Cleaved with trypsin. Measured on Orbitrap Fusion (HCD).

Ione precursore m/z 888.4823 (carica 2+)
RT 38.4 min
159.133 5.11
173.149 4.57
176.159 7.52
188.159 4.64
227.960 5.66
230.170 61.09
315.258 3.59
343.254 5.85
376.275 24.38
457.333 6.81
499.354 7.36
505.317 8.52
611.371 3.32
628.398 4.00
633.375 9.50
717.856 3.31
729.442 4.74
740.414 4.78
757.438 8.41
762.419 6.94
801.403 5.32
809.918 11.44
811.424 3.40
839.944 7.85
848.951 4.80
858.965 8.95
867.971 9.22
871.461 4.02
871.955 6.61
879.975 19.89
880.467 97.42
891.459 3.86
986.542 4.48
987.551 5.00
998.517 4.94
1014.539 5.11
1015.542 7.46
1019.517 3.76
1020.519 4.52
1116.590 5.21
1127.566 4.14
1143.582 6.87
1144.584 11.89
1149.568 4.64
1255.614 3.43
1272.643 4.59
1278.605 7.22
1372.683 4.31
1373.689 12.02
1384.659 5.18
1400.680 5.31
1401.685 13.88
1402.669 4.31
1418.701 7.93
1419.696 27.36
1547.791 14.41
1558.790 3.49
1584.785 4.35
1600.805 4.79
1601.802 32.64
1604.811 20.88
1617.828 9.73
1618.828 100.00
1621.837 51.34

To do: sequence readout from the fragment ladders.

The uncharged mass of the precursor at m/z 888.4823 (2+) is 1774.950 Da.

y fragments, read from the C-terminus, starting with one water and one proton (19.018):
y1 376.275: +357.257 = K(+229.16)
y2 505.317: +129.042 = E
y3 633.375: +128.058 = Q
y4 762.419: +129.044 = E
y5 891.459: +129.040 = E
y6 1019.517: +128.058 = Q
Subtracting the last y ion from MH+: 756.44 = an unread stretch

The b series is read from the N-terminus and starts from a proton (1.007):
b1 343.254: +342.247 = L/I with the terminal +229.16
b2 499.354: +156.100 = R
b3 628.398: +129.044 = E
b4 757.438: +129.040 = E
b6 1014.539: +257.101 = a gap that may be A + W, or C(+57.02) + P, or E + Q (this step gives no order)
b7 1143.582: +129.043 = E
b9 1400.680: +257.098 = a gap that may be A + W, or C(+57.02) + P, or E + Q (this step gives no order)
End of the b ladder to MH+ - H2O: 357.27 = K(+229.16)

Sequence matched: [TMT6plex]-LREEQEEQEK[TMT6plex] (theoretical mass 1774.947 Da). The mass differences alone cannot distinguish L from I.

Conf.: 99%
Fragment annotation:
cleaved tag	230.170
a(1)	315.258
b(1)	343.254
y(1)	376.275
b(2)	499.354
y(2)	505.317
b(3)-NH3	611.371
b(3)	628.398
y(3)	633.375
a(4)	729.442
b(4)-NH3	740.414
b(4)	757.438
y(4)	762.419
y(5)	891.459
a(6)	986.542
a(6) isotope	987.551
b(6)	1014.539
y(6)	1019.517
y(6) isotope	1020.519
b(7)	1143.582
a(9)	1372.683
b(9)	1400.680